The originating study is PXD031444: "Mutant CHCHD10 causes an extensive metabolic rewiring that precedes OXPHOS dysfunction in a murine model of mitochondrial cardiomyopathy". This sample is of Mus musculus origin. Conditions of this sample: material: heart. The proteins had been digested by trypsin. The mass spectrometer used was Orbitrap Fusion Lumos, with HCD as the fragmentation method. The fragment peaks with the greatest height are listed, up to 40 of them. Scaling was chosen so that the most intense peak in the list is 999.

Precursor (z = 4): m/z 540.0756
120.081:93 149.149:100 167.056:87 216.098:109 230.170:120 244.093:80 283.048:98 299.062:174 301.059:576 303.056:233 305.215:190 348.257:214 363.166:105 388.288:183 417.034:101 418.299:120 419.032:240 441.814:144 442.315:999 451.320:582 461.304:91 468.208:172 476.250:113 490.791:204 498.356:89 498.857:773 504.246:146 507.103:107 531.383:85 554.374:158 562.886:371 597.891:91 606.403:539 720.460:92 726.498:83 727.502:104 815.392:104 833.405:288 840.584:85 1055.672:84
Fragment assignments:
y1	451.320
y2(2+)	442.315
y3(2+)	498.857
y4(2+)	562.886
y5(2+)	606.403
y7(2+)	720.460
b5	504.246
b8	833.405
y4-17(2+)	554.374
y5-17(2+)	597.891
b8-18	815.392
a5	476.250
internal-SQ	216.098
internal-GEG	244.093
imm(F)	120.081
tag ion	305.215
Top hit: IGEGFLTDLSQLK[+304.2071]K[+304.2071]
Confidence: 99%
Other possibilities: none found
PTMs: a TMTpro tag on K13 and a TMTpro tag on K14; Calculated monoisotopic mass: 2156.2702 Da; Error: +1.4 ppm; Share of listed intensity explained: 57%; Source protein: Glycogen phosphorylase, brain form (Pygb, Q8CI94); Protein positions: 508-521; Organism: Mus musculus; Neutral mass: 2156.273 Da